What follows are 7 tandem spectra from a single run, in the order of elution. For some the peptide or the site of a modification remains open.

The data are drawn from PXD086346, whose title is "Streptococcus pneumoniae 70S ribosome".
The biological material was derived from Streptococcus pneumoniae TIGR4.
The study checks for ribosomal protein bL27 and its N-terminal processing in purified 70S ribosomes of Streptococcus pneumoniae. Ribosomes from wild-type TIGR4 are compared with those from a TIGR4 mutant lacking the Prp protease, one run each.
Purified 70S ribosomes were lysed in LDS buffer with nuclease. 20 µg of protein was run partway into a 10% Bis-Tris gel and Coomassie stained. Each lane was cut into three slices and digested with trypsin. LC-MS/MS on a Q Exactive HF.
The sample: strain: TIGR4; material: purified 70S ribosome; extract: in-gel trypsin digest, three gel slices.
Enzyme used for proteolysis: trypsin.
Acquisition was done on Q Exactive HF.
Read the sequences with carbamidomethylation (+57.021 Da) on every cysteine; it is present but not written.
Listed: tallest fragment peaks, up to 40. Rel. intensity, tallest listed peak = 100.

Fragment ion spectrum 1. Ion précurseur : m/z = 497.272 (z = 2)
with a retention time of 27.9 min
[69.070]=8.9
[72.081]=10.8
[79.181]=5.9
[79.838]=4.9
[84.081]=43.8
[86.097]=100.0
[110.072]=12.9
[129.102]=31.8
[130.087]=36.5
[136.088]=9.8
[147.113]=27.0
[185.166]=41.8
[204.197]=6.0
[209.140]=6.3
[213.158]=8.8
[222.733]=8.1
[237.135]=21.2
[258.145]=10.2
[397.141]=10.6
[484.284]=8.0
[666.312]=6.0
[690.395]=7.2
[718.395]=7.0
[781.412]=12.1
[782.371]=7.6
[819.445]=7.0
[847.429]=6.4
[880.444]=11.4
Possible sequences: {"IVDRYAEK": 0.80}
Marked peaks:
* 72.081 = imm V
* 84.081 = imm K-NH3
* 86.097 = imm L/I
* 129.102 = y1-H2O
* 130.087 = y1-NH3
* 147.113 = y1
* 185.166 = a2
* 213.158 = b2
* 258.145 = y2-H2O
* 484.284 = b4
* 690.395 = a6
* 718.395 = b6
* 847.429 = b7
* 880.444 = y7

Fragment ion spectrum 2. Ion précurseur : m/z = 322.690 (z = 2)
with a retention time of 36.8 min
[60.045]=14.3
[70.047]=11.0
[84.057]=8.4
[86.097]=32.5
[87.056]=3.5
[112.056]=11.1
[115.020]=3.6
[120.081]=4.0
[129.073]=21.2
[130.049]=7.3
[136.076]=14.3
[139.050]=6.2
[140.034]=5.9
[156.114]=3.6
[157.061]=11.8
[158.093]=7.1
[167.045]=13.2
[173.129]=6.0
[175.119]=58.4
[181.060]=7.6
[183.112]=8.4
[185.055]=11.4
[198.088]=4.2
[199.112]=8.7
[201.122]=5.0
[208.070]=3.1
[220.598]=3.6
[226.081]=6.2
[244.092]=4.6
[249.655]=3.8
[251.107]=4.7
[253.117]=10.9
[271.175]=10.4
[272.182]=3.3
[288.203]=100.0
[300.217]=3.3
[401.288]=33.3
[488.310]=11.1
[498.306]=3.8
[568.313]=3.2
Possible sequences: not identified

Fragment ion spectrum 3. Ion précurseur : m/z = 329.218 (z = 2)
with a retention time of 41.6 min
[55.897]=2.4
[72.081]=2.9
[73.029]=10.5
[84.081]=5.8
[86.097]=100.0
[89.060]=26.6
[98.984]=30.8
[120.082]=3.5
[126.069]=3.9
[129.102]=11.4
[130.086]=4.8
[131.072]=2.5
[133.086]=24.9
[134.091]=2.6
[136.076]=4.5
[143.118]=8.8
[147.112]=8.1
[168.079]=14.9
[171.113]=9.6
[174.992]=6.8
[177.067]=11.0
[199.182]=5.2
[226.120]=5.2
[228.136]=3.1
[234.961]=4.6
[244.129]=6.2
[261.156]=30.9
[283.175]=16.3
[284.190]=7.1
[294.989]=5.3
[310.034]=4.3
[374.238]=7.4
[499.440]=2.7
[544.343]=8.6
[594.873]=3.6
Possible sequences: unknown

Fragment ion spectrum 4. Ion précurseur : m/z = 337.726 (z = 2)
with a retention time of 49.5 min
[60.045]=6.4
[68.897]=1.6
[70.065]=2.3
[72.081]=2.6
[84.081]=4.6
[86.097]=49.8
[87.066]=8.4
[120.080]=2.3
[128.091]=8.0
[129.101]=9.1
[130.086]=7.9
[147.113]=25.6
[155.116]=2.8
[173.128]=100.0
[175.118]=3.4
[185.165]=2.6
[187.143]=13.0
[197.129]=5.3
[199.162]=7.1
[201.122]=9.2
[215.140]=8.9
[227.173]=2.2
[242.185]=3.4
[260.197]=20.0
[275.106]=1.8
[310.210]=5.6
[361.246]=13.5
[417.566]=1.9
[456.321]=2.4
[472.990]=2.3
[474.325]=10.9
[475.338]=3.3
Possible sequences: unknown

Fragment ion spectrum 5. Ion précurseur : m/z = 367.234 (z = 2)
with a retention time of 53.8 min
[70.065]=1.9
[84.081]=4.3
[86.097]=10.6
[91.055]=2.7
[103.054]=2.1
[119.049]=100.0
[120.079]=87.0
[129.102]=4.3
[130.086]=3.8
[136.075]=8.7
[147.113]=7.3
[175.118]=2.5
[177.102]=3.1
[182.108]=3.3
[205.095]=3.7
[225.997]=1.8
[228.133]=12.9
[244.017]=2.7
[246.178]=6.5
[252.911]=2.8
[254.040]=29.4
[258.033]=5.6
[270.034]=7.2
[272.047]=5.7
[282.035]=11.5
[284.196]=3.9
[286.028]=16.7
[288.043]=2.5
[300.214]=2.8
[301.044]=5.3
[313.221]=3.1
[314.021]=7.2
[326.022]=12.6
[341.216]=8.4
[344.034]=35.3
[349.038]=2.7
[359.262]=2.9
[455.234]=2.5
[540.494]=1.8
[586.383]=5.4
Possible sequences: {"FGGILVK": 0.75}
Marked peaks:
* 84.081 = imm K-NH3
* 86.097 = imm L/I
* 120.079 = imm F
* 129.102 = y1-H2O
* 130.086 = y1-NH3
* 147.113 = y1
* 177.102 = a2
* 205.095 = b2
* 228.133 = int. GGI
* 246.178 = y2
* 284.196 = int. GIL
* 341.216 = int. GGIL
* 359.262 = y3
* 586.383 = y6

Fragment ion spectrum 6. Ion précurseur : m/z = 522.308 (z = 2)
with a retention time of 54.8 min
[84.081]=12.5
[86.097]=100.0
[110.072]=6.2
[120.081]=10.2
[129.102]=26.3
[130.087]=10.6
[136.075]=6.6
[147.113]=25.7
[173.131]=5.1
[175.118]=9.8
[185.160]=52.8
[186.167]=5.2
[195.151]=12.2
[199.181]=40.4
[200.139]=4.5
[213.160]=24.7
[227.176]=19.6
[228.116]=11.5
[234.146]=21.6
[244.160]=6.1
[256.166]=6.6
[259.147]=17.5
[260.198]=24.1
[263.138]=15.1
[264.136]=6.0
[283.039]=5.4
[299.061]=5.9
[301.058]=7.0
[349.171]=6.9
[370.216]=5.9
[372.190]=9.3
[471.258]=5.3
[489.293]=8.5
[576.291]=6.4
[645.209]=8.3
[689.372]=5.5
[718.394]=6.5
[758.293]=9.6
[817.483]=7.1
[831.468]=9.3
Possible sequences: none found

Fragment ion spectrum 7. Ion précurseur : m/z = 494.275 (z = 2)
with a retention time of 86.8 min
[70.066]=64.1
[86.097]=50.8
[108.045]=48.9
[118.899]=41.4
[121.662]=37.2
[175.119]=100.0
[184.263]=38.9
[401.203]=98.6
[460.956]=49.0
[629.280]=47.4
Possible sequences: no peptide assigned